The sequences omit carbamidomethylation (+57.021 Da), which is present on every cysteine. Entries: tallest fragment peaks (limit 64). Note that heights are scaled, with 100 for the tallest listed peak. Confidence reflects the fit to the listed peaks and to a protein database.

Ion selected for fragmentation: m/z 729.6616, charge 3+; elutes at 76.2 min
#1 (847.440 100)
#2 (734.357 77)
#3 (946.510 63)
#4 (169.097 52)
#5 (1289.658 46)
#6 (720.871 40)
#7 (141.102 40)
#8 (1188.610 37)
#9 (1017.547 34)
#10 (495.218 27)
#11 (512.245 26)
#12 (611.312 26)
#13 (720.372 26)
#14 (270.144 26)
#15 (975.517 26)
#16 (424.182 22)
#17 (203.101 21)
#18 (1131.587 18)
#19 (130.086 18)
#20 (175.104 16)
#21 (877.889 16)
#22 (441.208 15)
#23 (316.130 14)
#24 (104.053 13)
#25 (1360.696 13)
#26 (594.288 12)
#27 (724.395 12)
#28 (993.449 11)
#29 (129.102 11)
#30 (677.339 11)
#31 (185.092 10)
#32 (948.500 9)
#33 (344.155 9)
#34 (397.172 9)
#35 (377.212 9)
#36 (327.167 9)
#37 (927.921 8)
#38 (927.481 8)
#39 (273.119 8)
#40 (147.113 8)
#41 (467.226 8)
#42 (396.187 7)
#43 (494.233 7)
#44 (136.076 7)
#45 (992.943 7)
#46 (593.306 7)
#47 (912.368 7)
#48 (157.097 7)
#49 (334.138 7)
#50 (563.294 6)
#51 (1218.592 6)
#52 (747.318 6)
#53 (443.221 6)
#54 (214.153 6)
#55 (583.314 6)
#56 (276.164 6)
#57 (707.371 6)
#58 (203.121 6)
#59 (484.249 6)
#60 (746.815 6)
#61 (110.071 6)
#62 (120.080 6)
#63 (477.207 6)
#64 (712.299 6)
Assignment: TTMVYVTHDQVEAMTM[Oxidation]ADK (prob. 55%) / TTMVYVTHDQVEAM[Oxidation]TMADK (prob. 40%)
Positional isomers that this scan does not fully resolve.
Observed mass: 2185.963 Da
Fragment matches (best match):
y1 +K	147.113
y6	712.299
y8 +EA	912.368
y13^2+	746.815
y15^2+ +YV	877.889
y17^2+ +MV	992.943
b2 +TT	203.101
b3 +M	334.138
b8^2+	467.226
b16^2+	927.921
y1-H2O	129.102
y1-NH3	130.086
y9-H2O	993.449
b2-H2O	185.092
b3-H2O	316.130
b6-H2O	677.339
Imm-M	104.053
Imm-H	110.071
Imm-Y	136.076
y13^2+ 13C	747.318

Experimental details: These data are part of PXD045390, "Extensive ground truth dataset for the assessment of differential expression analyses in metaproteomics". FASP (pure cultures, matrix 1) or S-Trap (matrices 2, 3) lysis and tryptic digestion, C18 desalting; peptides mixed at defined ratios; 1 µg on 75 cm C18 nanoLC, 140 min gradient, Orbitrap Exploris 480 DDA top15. Proteins were digested with trypsin. These are HCD spectra acquired on Orbitrap Exploris 480.